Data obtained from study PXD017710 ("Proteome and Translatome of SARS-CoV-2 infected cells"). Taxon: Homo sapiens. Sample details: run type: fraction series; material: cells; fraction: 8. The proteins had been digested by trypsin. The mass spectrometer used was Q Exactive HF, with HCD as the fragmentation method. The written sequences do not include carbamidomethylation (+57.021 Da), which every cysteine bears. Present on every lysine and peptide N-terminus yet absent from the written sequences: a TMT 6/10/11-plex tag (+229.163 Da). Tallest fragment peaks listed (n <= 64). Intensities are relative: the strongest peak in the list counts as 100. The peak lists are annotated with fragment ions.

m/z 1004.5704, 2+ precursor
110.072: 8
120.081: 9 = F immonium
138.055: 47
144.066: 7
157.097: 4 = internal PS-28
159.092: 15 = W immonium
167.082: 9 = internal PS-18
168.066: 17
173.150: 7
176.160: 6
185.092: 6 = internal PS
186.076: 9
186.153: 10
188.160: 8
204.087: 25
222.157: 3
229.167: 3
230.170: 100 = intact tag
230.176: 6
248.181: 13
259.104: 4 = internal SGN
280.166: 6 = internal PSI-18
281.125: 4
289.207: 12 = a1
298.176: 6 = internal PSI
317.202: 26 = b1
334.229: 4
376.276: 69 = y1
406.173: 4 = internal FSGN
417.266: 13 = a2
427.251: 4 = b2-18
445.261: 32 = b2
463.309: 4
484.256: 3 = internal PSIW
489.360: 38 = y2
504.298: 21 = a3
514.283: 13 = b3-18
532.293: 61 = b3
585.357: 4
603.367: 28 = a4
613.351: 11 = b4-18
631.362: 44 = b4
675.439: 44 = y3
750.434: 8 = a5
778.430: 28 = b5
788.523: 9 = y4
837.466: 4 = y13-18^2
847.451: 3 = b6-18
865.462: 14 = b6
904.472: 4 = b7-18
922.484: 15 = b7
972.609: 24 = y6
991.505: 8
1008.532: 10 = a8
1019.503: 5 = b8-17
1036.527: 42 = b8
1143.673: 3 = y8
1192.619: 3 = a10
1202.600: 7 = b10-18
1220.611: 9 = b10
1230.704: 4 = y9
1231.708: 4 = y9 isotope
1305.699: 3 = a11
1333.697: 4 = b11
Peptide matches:
* SQSVFSGNPSIWLK, 99%
Modified residues: only the fixed ones; Molecular formula: C87[13C]8H148N20[15N]2O25; Theoretical neutral mass: 2007.1195 Da; Explained intensity: 80%; Bonds covered: 12 of 13; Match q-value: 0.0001; Protein match: Transmembrane protein 214 (TMEM214, Q6NUQ4); Location: 130-143; Observed mass: 2007.126 Da